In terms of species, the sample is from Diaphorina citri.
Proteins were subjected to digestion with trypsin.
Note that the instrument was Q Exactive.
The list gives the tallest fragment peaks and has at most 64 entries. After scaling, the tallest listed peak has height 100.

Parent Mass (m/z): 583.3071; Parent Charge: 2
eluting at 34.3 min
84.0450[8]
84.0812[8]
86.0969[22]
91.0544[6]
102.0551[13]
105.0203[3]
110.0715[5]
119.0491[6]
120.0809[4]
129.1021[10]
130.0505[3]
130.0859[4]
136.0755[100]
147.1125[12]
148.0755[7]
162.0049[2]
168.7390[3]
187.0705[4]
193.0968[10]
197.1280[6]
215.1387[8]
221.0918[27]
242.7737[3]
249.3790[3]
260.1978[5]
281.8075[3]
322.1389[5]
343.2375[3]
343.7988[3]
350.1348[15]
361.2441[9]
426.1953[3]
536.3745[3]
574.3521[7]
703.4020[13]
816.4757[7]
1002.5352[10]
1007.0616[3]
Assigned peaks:
ion	m/z
imm E-H2O	84.0450
imm K-NH3	84.0812
imm L/I	86.0969
imm E	102.0551
y1-H2O	129.1021
y1-NH3	130.0859
imm Y	136.0755
y1	147.1125
internal-GE	187.0705
a2	193.0968
internal-TL-H2O	197.1280
internal-TL	215.1387
b2	221.0918
y2	260.1978
a3	322.1389
y3-H2O	343.2375
b3	350.1348
y3	361.2441
y5	574.3521
y6	703.4020
y7	816.4757
y9	1002.5352
Putative peptide: YGEIENVTLK
ID confidence: confident, 99%
Elemental formula: C52H84N12O18
Theoretical neutral mass: 1164.6027 Da
Bonds covered: 8 of 9
Organism: Diaphorina citri
Order taken from the database: N6-V7